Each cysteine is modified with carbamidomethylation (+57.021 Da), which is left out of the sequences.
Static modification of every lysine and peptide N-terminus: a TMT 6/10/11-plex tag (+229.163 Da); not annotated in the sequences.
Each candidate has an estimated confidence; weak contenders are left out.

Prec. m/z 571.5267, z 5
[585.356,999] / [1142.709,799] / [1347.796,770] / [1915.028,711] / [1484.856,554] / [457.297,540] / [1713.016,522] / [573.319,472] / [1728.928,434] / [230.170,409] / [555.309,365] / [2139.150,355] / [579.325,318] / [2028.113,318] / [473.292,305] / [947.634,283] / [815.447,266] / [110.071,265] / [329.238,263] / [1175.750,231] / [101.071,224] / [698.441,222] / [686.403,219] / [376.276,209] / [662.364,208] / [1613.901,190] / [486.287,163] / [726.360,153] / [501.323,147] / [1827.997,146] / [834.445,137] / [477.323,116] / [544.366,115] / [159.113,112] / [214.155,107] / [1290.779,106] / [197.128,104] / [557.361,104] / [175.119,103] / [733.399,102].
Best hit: VQQLQISVDQ[Deamidated]HGDNLKNTK
Conf.: 55%
Also possible: VQQLQ[Deamidated]ISVDQHGDNLKNTK, probability 35%
Organism: Homo sapiens
Fragment assignments for the leading candidate:
  101.071 immonium Q
  110.071 immonium H
  230.170 tag ion
  329.238 b1
  376.276 y1
  457.297 b2
  477.323 y2
  557.361 a3
  585.356 b3
  698.441 b4
  1175.750 y6
  1290.779 y7
  1347.796 y8
  1484.856 y9
  1613.901 y10
  1728.928 y11
  1827.997 y12
  1915.028 y13
  2028.113 y14
  2139.150 y15-NH3

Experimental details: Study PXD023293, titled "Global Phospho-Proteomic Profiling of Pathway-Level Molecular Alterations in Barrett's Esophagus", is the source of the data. Organism: Homo sapiens. Sample details: material: esophageal biopsy; multiplexed: Barrett's esophagus, paired adjacent normal and non-Barrett's control biopsies. Peptides were produced with trypsin as the protease. The mass spectrometer used for acquisition was Q Exactive HF-X. Note that fragments of known charge are reported as if singly charged.